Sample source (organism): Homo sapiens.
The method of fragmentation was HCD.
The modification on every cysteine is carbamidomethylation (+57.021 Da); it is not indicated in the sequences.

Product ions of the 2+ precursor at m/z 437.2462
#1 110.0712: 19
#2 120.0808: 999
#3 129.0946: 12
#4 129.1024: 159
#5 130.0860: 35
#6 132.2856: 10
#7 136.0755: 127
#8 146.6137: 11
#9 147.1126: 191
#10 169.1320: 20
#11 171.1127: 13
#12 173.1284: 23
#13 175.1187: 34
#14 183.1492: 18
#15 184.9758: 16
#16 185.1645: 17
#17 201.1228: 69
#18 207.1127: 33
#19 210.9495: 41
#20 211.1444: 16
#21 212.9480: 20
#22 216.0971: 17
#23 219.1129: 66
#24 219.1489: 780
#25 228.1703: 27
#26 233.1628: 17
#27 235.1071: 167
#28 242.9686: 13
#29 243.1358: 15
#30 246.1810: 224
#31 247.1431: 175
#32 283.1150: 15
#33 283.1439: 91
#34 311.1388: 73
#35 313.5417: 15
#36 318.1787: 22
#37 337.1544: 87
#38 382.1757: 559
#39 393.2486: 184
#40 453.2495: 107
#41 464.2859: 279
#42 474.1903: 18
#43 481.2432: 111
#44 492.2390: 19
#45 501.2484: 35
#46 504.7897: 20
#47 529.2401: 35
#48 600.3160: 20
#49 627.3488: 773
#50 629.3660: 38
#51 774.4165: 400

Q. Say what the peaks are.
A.
147.1126 → y1 +K
246.1810 → y2 +V
393.2486 → y3 +F
464.2859 → y4 +A
627.3488 → y5 +Y
774.4165 → y6 +F
247.1431 → b2 +VF
481.2432 → b4 +YA
129.1024 → y1-H2O
130.0860 → y1-NH3
228.1703 → y2-H2O
219.1489 → a2
453.2495 → a4
207.1127 → internal YA-CO
219.1129 → internal AF
235.1071 → internal YA
283.1439 → internal FY-CO
311.1388 → internal FY
318.1787 → internal AFV
382.1757 → internal FYA
529.2401 → internal FYAF
120.0808 → imm F
136.0755 → imm Y

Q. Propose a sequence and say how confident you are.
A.
- VFYAFVK - high